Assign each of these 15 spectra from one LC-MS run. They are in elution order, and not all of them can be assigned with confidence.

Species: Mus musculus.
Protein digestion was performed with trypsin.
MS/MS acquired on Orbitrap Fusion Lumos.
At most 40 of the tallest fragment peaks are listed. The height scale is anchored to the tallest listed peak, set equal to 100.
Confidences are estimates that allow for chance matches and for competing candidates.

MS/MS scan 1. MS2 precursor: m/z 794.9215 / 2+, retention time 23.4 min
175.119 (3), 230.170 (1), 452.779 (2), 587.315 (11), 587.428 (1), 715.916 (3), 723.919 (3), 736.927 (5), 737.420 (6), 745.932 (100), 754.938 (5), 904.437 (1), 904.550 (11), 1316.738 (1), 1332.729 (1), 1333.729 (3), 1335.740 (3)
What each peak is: {"745.932": "parent-H3PO4++", "587.315": "y(5)-H3PO4+", "904.550": "b(4)+", "175.119": "y(1)+", "452.779": "b(4)++", "587.428": "b(1)+", "230.170": "whole tag", "1316.738": "b(8)-H3PO4+", "904.437": "y(8)-H3PO4+"}
Peptide: (tmt)-K(tmt)TTDIS(ph)TER, 0.65 / (tmt)-K(tmt)TTDIST(ph)ER, 0.25

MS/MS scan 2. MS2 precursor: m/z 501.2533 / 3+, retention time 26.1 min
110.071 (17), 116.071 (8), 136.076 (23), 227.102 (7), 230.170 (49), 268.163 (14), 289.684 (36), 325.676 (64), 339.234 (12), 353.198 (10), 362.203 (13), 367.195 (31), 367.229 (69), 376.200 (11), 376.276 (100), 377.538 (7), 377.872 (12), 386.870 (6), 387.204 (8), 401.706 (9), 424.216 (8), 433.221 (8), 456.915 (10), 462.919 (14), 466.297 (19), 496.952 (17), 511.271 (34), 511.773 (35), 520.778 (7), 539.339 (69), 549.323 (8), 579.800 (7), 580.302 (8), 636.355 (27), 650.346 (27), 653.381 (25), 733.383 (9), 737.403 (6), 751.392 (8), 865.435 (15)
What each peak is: {"376.276": "y(1)+", "367.229": "b(1)+", "539.339": "y(2)+", "325.676": "b(4)-H3PO4++", "230.170": "whole tag", "636.355": "y(3)-NH3+", "650.346": "b(4)-H3PO4+", "653.381": "y(3)+", "136.076": "Y immonium", "466.297": "b(2)+", "110.071": "H immonium", "865.435": "b(6)-H3PO4+", "268.163": "b(3)-H3PO4++", "339.234": "a(1)+", "376.200": "b(5)-H3PO4++", "433.221": "b(6)-H3PO4++", "751.392": "b(5)-H3PO4+", "737.403": "y(4)-NH3+"}
Peptide: (tmt)-HVS(ph)DTNYK(tmt), 0.99

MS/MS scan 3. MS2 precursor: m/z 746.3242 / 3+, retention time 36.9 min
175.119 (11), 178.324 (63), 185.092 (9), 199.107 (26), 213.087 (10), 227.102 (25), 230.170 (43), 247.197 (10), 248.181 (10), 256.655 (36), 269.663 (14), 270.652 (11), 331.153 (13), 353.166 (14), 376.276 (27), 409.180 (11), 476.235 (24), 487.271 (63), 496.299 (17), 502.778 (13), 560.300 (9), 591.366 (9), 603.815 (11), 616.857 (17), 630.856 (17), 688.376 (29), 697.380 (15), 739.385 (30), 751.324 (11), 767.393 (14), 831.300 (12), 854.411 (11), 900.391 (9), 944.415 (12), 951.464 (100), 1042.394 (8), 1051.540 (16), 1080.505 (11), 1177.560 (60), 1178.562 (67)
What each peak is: {"951.464": "y(8)+", "1178.562": "y(10)+ isotope", "487.271": "b(3)-H3PO4+", "1177.560": "y(10)+", "230.170": "whole tag", "739.385": "y(6)+", "476.235": "y(8)++", "496.299": "y(4)+", "831.300": "b(5)+", "1080.505": "y(9)+", "175.119": "y(1)+", "854.411": "y(7)+", "1042.394": "b(7)-H2O+"}
Peptide: (tmt)-STS(ph)PC(mmts)QTPEPDNEAHIR, 0.75 / (tmt)-ST(ph)SPC(mmts)QTPEPDNEAHIR, 0.10 / (tmt)-S(ph)TSPC(mmts)QTPEPDNEAHIR, 0.10

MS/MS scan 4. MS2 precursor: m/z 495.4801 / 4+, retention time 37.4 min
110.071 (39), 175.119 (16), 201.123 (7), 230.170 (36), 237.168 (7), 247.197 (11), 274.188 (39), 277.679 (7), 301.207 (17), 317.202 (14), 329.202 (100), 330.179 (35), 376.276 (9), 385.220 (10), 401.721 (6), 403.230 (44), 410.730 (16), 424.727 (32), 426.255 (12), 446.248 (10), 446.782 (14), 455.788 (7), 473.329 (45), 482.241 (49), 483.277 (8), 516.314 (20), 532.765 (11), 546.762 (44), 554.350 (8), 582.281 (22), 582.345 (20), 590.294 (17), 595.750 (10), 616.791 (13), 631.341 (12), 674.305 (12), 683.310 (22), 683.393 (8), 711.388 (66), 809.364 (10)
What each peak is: {"711.388": "b(5)-H3PO4+", "482.241": "b(7)-H3PO4++", "546.762": "b(8)-H3PO4++", "403.230": "y(3)+", "274.188": "y(2)+", "110.071": "H immonium", "230.170": "whole tag", "424.727": "b(6)-H3PO4++", "683.310": "b(11)-H3PO4++", "582.281": "b(9)-H3PO4++", "516.314": "y(4)+", "582.345": "b(4)-H3PO4+", "175.119": "y(1)+", "317.202": "b(1)+", "631.341": "y(5)+", "595.750": "b(8)++", "809.364": "b(5)+", "385.220": "y(3)-H2O+", "483.277": "b(3)-H3PO4+"}
Peptide: (tmt)-SPS(ph)VEHDEASDLEVR, 0.85 / (tmt)-S(ph)PSVEHDEASDLEVR, 0.10

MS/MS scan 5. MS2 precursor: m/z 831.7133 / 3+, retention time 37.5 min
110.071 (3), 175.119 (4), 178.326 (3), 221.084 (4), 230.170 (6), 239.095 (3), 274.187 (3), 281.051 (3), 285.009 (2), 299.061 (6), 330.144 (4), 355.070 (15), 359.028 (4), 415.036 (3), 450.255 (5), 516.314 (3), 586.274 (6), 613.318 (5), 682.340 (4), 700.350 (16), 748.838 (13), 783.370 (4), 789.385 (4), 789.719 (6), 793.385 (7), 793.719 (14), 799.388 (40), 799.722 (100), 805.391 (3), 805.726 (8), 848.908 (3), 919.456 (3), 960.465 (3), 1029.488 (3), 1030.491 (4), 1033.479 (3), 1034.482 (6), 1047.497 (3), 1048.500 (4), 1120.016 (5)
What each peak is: {"700.350": "b(4)+", "230.170": "whole tag", "613.318": "b(3)+", "450.255": "b(2)+", "682.340": "b(4)-H2O+", "175.119": "y(1)+", "1048.500": "b(7)+ isotope", "1030.491": "b(7)-H2O+ isotope", "1047.497": "b(7)+", "1029.488": "b(7)-H2O+", "960.465": "b(6)+"}
Peptide: (tmt)-GYYSPYSVSGSGSTAGS(ph)RTGSR, 0.20 / (tmt)-GYYSPYSVSGSGSTAGSRTGS(ph)R, 0.20 / (tmt)-GYYSPYSVSGSGSTAGSRT(ph)GSR, 0.10 / (tmt)-GYYSPYSVSGSGS(ph)TAGSRTGSR, 0.10

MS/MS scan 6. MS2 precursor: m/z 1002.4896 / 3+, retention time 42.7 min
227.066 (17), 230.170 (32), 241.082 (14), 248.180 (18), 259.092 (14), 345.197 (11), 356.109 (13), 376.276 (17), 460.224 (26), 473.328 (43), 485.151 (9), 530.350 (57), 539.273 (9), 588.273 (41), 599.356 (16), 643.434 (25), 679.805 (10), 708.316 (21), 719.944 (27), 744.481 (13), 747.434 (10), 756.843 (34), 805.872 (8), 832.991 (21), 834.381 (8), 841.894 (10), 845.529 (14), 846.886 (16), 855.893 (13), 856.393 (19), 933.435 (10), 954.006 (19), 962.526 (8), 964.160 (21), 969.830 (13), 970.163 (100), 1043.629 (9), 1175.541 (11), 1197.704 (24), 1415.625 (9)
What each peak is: {"530.350": "y(3)+", "473.328": "y(2)+", "588.273": "b(8)++", "756.843": "b(13)-H3PO4++", "230.170": "whole tag", "460.224": "b(2)+", "643.434": "y(4)+", "1197.704": "y(10)+", "708.316": "b(12)-H3PO4++", "856.393": "b(15)-H3PO4++ isotope", "376.276": "y(1)+", "599.356": "y(10)++", "845.529": "y(6)+", "744.481": "y(5)+", "969.830": "parent-H3PO4+++", "855.893": "b(15)-H3PO4++", "1175.541": "b(8)+", "345.197": "b(1)+", "679.805": "b(11)-H3PO4++", "1043.629": "y(8)+", "1415.625": "b(12)-H3PO4+"}
Peptide: (tmt)-DDERSEVDGGS(ph)GPPTPGPTTTLGPK(tmt), 0.99

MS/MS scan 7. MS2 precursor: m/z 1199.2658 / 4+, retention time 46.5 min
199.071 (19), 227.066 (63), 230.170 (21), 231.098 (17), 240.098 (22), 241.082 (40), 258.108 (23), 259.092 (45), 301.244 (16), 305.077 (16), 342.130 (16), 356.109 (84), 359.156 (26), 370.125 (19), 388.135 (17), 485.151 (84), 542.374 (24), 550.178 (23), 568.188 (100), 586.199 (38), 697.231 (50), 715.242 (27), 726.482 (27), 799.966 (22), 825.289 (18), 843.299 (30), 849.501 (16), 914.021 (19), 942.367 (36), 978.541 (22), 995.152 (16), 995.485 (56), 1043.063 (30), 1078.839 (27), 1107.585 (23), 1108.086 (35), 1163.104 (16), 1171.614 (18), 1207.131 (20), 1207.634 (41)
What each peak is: {"1207.634": "y(16)++ isotope", "586.199": "b(5)-CH4SO+", "1108.086": "y(14)++ isotope", "1043.063": "y(13)++", "726.482": "y(4)+", "542.374": "y(5)++", "1107.585": "y(14)++", "978.541": "y(12)++", "799.966": "y(9)++", "230.170": "whole tag", "1207.131": "y(16)++", "914.021": "y(11)++", "1171.614": "y(15)++", "1163.104": "y(15)-NH3++", "849.501": "y(10)++"}
Peptide: (ac)-M(ox)SDEETEQVEEQY(ph)EEEEEAQEEEEVQEEEK(tmt)PRPK(tmt), 0.55 / (ac)-M(ox)S(ph)DEETEQVEEQYEEEEEAQEEEEVQEEEK(tmt)PRPK(tmt), 0.25 / (ac)-M(ox)SDEET(ph)EQVEEQYEEEEEAQEEEEVQEEEK(tmt)PRPK(tmt), 0.10

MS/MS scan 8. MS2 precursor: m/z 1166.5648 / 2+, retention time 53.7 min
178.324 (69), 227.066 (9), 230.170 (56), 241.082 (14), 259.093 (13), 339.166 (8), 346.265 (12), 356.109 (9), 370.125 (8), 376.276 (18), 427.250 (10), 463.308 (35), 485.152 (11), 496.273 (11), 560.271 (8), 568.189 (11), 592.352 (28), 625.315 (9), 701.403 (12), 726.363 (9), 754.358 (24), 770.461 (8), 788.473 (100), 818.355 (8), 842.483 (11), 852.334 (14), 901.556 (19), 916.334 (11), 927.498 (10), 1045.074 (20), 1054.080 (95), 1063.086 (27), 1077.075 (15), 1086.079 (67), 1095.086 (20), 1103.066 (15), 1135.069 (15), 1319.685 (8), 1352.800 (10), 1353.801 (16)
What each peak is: {"788.473": "y(5)+", "230.170": "whole tag", "463.308": "y(2)+", "592.352": "y(3)+", "901.556": "y(6)+", "376.276": "y(1)+", "1353.801": "y(11)-CH4SO+ isotope", "852.334": "b(5)-CH4SO+", "916.334": "b(5)+", "1352.800": "y(11)-CH4SO+", "427.250": "b(2)-CH4SO+", "770.461": "y(5)-H2O+", "560.271": "b(3)-H3PO4+", "818.355": "b(5)-H3PO4+"}
Peptide: (tmt)-M(ox)NS(ph)EEPASM(ox)ILPVESK(tmt), 0.90

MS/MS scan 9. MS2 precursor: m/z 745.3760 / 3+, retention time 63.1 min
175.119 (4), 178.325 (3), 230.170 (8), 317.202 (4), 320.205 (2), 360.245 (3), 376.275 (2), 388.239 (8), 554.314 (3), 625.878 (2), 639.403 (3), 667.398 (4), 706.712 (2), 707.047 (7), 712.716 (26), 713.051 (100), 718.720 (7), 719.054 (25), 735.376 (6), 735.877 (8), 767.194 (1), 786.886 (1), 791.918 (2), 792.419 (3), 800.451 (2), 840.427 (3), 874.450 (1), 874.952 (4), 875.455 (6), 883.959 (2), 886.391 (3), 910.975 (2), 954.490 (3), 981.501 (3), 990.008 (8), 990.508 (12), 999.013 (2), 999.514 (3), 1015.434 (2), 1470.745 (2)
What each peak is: {"712.716": "parent-H3PO4+++", "735.877": "y(10)++ isotope", "388.239": "b(2)+", "230.170": "whole tag", "875.455": "y(13)-H3PO4++ isotope", "735.376": "y(10)++", "175.119": "y(1)+", "874.952": "y(13)-H3PO4++", "317.202": "b(1)+", "667.398": "b(5)-H3PO4+", "840.427": "b(11)-NH3++", "554.314": "b(4)-H3PO4+", "360.245": "a(2)+", "886.391": "y(7)+", "792.419": "y(11)++ isotope", "1015.434": "y(8)+", "791.918": "y(11)++", "625.878": "b(8)-H3PO4++", "874.450": "b(12)-H3PO4++"}
Peptide: (tmt)-SAPS(ph)IPK(tmt)ENFSC(mmts)LTR, 0.99

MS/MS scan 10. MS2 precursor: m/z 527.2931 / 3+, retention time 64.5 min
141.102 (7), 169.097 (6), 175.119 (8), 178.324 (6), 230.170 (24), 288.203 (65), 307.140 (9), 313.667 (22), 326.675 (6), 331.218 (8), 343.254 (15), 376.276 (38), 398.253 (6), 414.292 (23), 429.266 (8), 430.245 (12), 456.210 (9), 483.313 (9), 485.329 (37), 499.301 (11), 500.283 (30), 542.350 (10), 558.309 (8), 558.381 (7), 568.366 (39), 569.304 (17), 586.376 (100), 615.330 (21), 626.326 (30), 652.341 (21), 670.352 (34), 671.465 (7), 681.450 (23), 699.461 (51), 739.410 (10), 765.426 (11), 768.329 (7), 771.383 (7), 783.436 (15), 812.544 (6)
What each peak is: {"586.376": "b(4)+", "288.203": "y(2)+", "699.461": "b(5)+", "568.366": "b(4)-H2O+", "485.329": "b(3)+", "670.352": "y(6)-H3PO4+", "500.283": "y(4)+", "230.170": "whole tag", "414.292": "b(2)+", "681.450": "b(5)-H2O+", "569.304": "y(5)-H3PO4+", "783.436": "y(7)-H3PO4+", "343.254": "b(1)+", "175.119": "y(1)+", "671.465": "a(5)+", "558.381": "a(4)+", "768.329": "y(6)+", "812.544": "b(6)+"}
Peptide: (tmt)-IAATILTS(ph)PDLR, 0.98

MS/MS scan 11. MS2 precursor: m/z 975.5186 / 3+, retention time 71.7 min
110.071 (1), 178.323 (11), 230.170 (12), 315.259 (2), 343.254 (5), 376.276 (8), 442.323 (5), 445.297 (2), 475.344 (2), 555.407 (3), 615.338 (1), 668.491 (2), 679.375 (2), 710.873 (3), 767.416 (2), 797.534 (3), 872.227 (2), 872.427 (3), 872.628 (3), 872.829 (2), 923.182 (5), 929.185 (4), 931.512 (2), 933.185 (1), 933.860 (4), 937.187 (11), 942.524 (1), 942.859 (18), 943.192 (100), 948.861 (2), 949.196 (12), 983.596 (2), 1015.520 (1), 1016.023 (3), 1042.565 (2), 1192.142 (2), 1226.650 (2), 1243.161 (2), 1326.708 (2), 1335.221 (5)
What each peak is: {"942.859": "parent-H3PO4+++", "230.170": "whole tag", "376.276": "y(1)+", "343.254": "b(1)+", "442.323": "b(2)+", "555.407": "b(3)+", "1016.023": "y(16)-H3PO4++ isotope", "797.534": "b(5)+", "315.259": "a(1)+", "668.491": "b(4)+", "983.596": "b(7)+", "445.297": "y(2)-H3PO4+", "1015.520": "y(16)-H3PO4++", "615.338": "y(9)-H3PO4++"}
Peptide: (tmt)-LVILEGELERSEERAEVAES(ph)K(tmt), 0.85

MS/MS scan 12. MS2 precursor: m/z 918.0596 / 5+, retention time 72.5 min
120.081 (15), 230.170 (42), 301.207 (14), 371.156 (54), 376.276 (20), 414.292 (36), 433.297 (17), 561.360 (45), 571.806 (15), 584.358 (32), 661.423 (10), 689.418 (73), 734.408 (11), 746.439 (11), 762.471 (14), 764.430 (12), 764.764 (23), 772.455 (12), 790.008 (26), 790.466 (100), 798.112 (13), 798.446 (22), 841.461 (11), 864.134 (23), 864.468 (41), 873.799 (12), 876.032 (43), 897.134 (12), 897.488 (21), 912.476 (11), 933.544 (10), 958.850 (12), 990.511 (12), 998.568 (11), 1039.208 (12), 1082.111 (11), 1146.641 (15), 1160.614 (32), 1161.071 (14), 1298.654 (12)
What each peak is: {"790.466": "b(5)+", "689.418": "b(4)+", "371.156": "internal PSAD", "561.360": "b(3)+", "876.032": "y(11)++", "230.170": "whole tag", "414.292": "b(2)+", "1160.614": "b(9)+", "584.358": "y(11)+++", "790.008": "y(9)++", "120.081": "F immonium", "762.471": "a(5)+", "301.207": "b(1)+", "772.455": "b(5)-H2O+", "661.423": "a(4)+"}
Peptide: (tmt)-ALFQTPSADVEEANVS(ph)ETGAS(ph)VENGDK(tmt)TFISQLK(tmt)R, 0.15 / (tmt)-ALFQTPSADVEEANVS(ph)ET(ph)GASVENGDK(tmt)TFISQLK(tmt)R, 0.10 / (tmt)-ALFQTPSADVEEANVSET(ph)GAS(ph)VENGDK(tmt)TFISQLK(tmt)R, 0.10 / (tmt)-ALFQTPS(ph)ADVEEANVS(ph)ETGASVENGDK(tmt)TFISQLK(tmt)R, 0.10

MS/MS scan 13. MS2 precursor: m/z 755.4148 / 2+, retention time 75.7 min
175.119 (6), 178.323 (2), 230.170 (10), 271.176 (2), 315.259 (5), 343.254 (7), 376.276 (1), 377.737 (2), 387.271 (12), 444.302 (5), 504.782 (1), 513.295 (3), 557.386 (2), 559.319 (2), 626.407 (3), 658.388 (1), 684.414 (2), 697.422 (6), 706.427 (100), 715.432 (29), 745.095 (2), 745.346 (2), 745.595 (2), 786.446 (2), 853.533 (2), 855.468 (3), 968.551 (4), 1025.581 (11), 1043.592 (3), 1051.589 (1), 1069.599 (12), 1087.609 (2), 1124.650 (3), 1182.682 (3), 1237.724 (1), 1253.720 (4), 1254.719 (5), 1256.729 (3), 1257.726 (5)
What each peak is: {"706.427": "parent-H3PO4++", "387.271": "y(3)+", "1069.599": "y(10)-H3PO4+", "1025.581": "b(8)-H3PO4+", "230.170": "whole tag", "343.254": "b(1)+", "175.119": "y(1)+", "315.259": "a(1)+", "444.302": "b(2)+", "968.551": "y(9)-H3PO4+", "855.468": "y(8)-H3PO4+", "626.407": "b(4)-H3PO4+", "1124.650": "b(9)-H3PO4+", "786.446": "y(7)+", "557.386": "b(3)+", "559.319": "y(5)+", "271.176": "y(2)-NH3+", "853.533": "b(6)-H3PO4+", "658.388": "y(6)+"}
Peptide: (tmt)-ITLS(ph)QVGDVLR, 0.99

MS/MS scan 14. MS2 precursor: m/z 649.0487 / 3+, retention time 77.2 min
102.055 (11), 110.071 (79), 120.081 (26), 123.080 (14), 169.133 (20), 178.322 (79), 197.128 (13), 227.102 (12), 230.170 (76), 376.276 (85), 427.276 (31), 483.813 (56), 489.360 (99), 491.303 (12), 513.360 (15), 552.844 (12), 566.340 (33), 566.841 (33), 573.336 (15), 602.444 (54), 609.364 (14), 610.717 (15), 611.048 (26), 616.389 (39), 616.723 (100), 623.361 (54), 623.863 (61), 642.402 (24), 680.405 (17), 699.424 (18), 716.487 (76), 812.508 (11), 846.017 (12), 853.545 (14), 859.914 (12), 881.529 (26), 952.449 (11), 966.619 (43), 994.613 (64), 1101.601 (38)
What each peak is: {"489.360": "y(2)+", "376.276": "y(1)+", "110.071": "H immonium", "716.487": "y(4)+", "230.170": "whole tag", "994.613": "b(8)-H3PO4+", "623.863": "y(8)++", "623.361": "b(10)-H3PO4++", "602.444": "y(3)+", "616.389": "parent-H3PO4+++", "566.841": "b(9)-H3PO4++ isotope", "566.340": "b(9)-H3PO4++", "427.276": "y(5)++", "881.529": "b(7)-H3PO4+", "642.402": "b(4)+", "699.424": "b(5)+", "513.360": "b(3)+", "853.545": "y(5)+", "102.055": "E immonium", "812.508": "b(6)+"}
Peptide: (tmt)-LGIEGLS(ph)LHNILK(tmt), 0.99

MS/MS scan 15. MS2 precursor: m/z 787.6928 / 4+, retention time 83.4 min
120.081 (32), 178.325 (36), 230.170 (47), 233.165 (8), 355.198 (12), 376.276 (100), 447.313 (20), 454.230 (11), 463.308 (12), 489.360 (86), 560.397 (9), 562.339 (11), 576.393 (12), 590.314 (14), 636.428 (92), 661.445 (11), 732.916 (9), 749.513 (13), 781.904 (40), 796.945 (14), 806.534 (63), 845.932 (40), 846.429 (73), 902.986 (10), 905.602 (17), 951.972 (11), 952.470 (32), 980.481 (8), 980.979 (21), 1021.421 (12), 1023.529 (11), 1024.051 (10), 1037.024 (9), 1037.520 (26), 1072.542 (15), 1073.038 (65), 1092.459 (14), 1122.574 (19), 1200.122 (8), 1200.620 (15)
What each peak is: {"376.276": "y(1)+", "636.428": "y(3)+", "489.360": "y(2)+", "846.429": "b(10)++ isotope", "806.534": "y(5)+", "230.170": "whole tag", "781.904": "b(9)++", "845.932": "b(10)++", "120.081": "F immonium", "905.602": "y(6)+", "1200.620": "b(18)++ isotope", "1072.542": "b(15)++", "796.945": "b(10)-H3PO4++", "1092.459": "b(7)+", "590.314": "b(3)-H3PO4+", "749.513": "y(4)+", "1021.421": "b(6)+", "951.972": "b(12)++", "454.230": "internal PDGIA", "902.986": "b(12)-H3PO4++", "1037.024": "b(14)++", "732.916": "b(9)-H3PO4++", "1200.122": "b(18)++", "980.481": "b(13)++"}
Peptide: (tmt)-YNT(ph)FGEALK(tmt)QPDGIAVVGIFLK(tmt), 0.98